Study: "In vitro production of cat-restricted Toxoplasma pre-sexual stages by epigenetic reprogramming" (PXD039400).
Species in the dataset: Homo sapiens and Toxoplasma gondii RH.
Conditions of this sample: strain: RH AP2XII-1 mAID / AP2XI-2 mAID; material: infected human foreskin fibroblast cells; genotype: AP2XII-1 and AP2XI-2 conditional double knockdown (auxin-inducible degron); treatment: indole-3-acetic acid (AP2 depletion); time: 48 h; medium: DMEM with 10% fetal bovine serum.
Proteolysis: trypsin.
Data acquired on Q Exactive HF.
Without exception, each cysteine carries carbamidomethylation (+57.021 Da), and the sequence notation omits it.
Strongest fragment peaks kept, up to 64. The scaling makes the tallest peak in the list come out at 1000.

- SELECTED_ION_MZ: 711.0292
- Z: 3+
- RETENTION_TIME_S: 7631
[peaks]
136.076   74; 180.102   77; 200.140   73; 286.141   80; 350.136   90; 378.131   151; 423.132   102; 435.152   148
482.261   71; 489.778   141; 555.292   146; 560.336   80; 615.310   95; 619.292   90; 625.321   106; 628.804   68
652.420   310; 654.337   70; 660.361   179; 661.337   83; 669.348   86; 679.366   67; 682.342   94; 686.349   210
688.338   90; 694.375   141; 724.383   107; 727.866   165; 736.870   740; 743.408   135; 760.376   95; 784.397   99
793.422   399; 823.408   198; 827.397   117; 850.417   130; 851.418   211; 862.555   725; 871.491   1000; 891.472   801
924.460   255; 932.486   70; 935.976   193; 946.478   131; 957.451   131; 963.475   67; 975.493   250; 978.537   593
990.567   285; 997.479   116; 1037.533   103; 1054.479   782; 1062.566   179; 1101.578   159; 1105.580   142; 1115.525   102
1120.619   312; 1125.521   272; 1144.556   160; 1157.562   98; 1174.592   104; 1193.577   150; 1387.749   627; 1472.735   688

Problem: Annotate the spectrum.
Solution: 482.26 is y4; 686.35 is y6; 823.41 is y7; 924.46 is y8; 1037.53 is y9; 1174.59 is y10; 688.34 is y13²⁺; 1472.74 is y14; 736.87 is y14²⁺; 793.42 is y15²⁺; 935.98 is y18²⁺; 957.45 is b18²⁺; 200.14 is y2-H2O; 1157.56 is y10-NH3; 727.87 is y14-H2O²⁺; 784.40 is y15-H2O²⁺; 286.14 is internal-GLD; 136.08 is imm. Y

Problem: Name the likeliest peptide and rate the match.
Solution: IM(ox)GLDLPSGGHLTHGFYTAK
Chance of being right: 99%

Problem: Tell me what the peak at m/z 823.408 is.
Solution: m/z 823.408 = y7; the last 7 residues (HGFYTAK), charge 1+.